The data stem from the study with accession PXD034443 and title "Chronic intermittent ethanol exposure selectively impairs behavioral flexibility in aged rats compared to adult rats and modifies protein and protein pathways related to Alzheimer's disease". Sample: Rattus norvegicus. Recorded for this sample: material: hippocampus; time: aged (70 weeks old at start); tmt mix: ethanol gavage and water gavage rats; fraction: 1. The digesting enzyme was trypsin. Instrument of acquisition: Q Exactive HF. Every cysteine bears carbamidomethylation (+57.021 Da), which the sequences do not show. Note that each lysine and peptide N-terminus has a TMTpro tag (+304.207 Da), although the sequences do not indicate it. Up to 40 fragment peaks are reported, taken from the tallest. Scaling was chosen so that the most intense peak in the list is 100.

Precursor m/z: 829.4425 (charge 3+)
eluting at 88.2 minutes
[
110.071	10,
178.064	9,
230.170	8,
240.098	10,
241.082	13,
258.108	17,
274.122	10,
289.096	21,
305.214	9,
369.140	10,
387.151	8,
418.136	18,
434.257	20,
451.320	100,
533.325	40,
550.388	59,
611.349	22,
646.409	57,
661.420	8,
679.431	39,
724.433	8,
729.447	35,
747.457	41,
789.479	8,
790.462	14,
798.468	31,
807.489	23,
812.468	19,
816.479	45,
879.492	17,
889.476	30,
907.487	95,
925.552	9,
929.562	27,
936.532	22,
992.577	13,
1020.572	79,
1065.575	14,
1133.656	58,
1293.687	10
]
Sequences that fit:
1) EVLTCILCQEEQEVK	99%
Calculated monoisotopic mass: 2485.3053 Da
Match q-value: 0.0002
Neutral mass: 2485.306 Da
Explained peaks: int. QE-H2O at 240.10, int. QE at 258.11, int. CI at 274.12, int. CQ at 289.10, whole tag at 305.21, int. QEE-H2O at 369.14, int. QEE at 387.15, int. CQE at 418.14, b1 at 434.26, y1 at 451.32, b2 at 533.33, y2 at 550.39, b3 at 646.41, y3-H2O at 661.42, y3 at 679.43, b4-H2O at 729.45, b4 at 747.46, y4-H2O at 789.48, y4-NH3 at 790.46, y4 at 807.49, a5 at 879.49, b5-H2O at 889.48, b5 at 907.49, y5 at 936.53, a6 at 992.58, b6 at 1020.57, y6 at 1065.58, b7 at 1133.66, b8 at 1293.69